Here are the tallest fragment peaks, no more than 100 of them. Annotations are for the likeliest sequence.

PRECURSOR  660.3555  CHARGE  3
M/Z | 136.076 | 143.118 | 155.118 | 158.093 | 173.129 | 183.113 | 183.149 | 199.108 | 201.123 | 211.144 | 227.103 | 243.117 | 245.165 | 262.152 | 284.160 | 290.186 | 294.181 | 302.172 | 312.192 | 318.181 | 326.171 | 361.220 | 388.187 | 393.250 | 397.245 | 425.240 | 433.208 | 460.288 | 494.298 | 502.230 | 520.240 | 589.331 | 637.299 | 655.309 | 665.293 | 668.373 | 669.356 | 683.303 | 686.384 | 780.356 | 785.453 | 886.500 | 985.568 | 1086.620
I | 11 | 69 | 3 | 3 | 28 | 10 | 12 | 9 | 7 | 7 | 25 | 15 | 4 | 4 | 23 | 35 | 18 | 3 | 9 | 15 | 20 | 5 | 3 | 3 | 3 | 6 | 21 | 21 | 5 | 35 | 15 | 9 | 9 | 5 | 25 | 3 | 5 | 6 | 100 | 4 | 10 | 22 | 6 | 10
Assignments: {"262.152": "y_2", "361.220": "y_3", "460.288": "y_4", "589.331": "y_5", "686.384": "y_6", "785.453": "y_7", "886.500": "y_8", "985.568": "y_9", "1086.620": "y_10", "318.181": "b_2", "433.208": "b_3", "520.240": "b_4", "683.303": "b_5", "780.356": "b_6", "158.093": "y_1-NH3", "668.373": "y_6-H2O", "669.356": "y_6-NH3", "502.230": "b_4-H2O", "665.293": "b_5-H2O", "143.118": "a_1", "290.186": "a_2", "655.309": "a_5", "173.129": "int. TV-CO", "183.113": "int. TV-H2O", "183.149": "int. PI-CO", "199.108": "int. PE-CO", "201.123": "int. TV", "211.144": "int. PI", "227.103": "int. PE", "284.160": "int. TVT-H2O", "294.181": "int. PIT-H2O", "302.172": "int. TVT", "312.192": "int. PIT", "326.171": "int. VPE", "397.245": "int. VTVP", "425.240": "int. VPEV", "136.076": "immonium Y"}
Putative peptide: [+57.0215]-LFDSYPITVTVPEVVSR, probability 0.75; or none of these, probability 0.25

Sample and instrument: The sample analysed here came from Equus caballus. Sample conditions: material: synovial fluid; health: healthy; collection: post mortem, abattoir; extract: ProteoMiner low-abundance protein enrichment, on-bead tryptic digest. Enzyme: trypsin. The experiment used Q Exactive as its mass spectrometer.